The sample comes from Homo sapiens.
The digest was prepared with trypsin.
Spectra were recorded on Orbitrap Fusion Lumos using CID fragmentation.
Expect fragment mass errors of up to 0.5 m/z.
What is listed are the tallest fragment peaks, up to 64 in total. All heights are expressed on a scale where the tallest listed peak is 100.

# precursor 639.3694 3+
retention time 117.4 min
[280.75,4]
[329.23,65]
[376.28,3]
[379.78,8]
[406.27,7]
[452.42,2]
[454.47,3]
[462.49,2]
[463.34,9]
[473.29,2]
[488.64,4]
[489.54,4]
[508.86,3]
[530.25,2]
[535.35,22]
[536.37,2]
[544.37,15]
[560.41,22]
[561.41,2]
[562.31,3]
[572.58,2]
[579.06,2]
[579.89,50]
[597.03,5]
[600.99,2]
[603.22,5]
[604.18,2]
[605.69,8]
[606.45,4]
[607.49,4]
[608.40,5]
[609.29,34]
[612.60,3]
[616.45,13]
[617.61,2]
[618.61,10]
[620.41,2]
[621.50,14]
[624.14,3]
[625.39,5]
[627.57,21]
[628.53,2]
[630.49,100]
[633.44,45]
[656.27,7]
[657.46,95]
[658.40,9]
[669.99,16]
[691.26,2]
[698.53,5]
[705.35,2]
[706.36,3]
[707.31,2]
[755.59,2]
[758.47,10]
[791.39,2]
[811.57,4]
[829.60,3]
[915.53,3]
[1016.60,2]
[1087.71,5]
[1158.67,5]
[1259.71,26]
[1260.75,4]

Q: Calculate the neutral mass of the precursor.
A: (m/z − 1.00728) × 3 = 1915.086 Da.

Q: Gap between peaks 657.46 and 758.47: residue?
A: The gap equals 101.01 and corresponds to threonine (T), which has a residue mass of 101.05.

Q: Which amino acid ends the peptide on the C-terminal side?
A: That is lysine (K).

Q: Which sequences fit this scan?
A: [+229.1629]-EILLGC[+57.0215]TAATPPSK[+229.1629] (0.99)

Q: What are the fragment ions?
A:
376.28 → y1
463.34 → y2
560.41 → y3
280.75 → y3++
657.46 → y4
329.23 → y4++
758.47 → y5
379.78 → y5++
829.60 → y6
698.53 → b4
755.59 → b5
915.53 → b6
1016.60 → b7
508.86 → b7++
1087.71 → b8
544.37 → b8++
1158.67 → b9
579.89 → b9++
1259.71 → b10
630.49 → b10++
811.57 → y6-H2O
535.35 → b8-H2O++
621.50 → b10-H2O++
669.99 → b11-H2O++
633.44 → precursor-H2O+++
561.41 → y3 iso1
658.40 → y4 iso1
1260.75 → b10 iso1

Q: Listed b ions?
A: b4, b5, b6, b7, b8, b9 and b10.